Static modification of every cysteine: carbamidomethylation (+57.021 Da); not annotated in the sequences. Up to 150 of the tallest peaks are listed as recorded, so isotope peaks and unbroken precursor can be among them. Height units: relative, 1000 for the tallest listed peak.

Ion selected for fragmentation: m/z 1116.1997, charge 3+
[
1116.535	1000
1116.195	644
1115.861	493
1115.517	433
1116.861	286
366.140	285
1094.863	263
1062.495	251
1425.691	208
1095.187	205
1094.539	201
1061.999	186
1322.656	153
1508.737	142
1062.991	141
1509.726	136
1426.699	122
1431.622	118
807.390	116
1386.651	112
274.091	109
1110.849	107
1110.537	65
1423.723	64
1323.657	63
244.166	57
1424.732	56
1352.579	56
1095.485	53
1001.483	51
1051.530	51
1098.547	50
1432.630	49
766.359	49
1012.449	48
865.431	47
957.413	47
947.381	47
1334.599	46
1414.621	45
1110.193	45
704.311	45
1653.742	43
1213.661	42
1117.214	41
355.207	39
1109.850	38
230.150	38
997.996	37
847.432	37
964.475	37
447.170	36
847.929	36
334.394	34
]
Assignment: SEETKENEGFTVTAEGKGQ(deam)GTLSVVTM(ox)YHAK as its M+1 isotope (low, 55%); or SEETKEN(deam)EGFTVTAEGKGQ(deam)GTLSVVTM(ox)YHAK (very low, 15%)
Deamidation and a 13C precursor both add about 1 Da.
Precursor neutral mass: 3345.577 Da (M+1 peak)
Ion assignments under the best match:
mz,ion
355.207,y3
766.359,y6
865.431,y7
964.475,y8
1051.530,y9
1322.656,y12
1508.737,y14
847.432,y16^2
997.996,y19^2
447.170,b4
704.311,b6
947.381,b8
1012.449,b19^2
1334.599,b12-17
1109.850,parent-18^3
1115.861,parent^3
847.929,y16^2+i
1110.193,parent-18^3+i
1110.537,parent-18^3+2i
1116.195,parent^3+i
1116.535,parent^3+2i
1116.861,parent^3+3i
1323.657,y12+i

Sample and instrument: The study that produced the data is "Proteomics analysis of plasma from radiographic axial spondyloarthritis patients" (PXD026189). The specimen is from Homo sapiens. The sample: material: depleted plasma; treatment: adalimumab; clinical group: axial spondyloarthritis, non-responder. The protease used was trypsin. Run on Q Exactive HF.